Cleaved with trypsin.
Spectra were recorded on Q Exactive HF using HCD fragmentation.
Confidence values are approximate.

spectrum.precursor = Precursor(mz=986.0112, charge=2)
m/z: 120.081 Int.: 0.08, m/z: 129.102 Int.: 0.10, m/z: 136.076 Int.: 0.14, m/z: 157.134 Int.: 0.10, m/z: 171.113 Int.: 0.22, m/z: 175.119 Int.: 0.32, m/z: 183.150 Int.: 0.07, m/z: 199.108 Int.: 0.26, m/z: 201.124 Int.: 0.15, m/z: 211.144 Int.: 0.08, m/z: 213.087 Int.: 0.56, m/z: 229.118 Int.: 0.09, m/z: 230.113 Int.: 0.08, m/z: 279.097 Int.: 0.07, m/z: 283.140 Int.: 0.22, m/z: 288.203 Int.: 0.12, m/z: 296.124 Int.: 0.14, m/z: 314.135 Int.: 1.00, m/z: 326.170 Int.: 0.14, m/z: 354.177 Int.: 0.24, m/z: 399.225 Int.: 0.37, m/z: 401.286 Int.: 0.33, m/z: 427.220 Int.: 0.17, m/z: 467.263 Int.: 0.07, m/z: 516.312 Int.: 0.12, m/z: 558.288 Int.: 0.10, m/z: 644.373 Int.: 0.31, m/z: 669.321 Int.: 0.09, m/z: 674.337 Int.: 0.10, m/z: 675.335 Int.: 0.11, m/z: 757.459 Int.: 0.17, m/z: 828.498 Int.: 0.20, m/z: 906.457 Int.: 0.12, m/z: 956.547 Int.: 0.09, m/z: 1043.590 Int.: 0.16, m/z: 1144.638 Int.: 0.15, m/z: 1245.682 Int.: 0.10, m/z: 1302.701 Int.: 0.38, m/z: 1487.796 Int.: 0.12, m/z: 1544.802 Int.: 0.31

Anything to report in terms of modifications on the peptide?
Nope.

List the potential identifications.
{"TPDIGGQGTTSQAIQDIIR": 0.99}

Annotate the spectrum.
175.119: y(1)
288.203: y(2)
401.286: y(3)
516.312: y(4)
644.373: y(5)
757.459: y(6)
828.498: y(7)
956.547: y(8)
1043.590: y(9)
1144.638: y(10)
1245.682: y(11)
1302.701: y(12)
1487.796: y(14)
1544.802: y(15)
199.108: b(2)
314.135: b(3)
427.220: b(4)
669.321: b(7)
296.124: b(3)-H2O
171.113: a(2)
399.225: a(4)
201.124: internal DI-CO
213.087: internal PD
229.118: internal DI
326.170: internal PDI

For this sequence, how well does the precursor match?
From the calculated m/z, 986.0107, an error of +0.5 ppm follows.

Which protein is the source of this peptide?
Isocitrate dehydrogenase [NAD] subunit gamma 1, mitochondrial (Idh3g, P70404), residues 363 to 381.

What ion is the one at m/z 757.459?
The annotation at m/z 757.459 is y(6), which stands for the last 6 residues (IQDIIR), charge 1+.

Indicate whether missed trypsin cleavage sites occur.
No, none.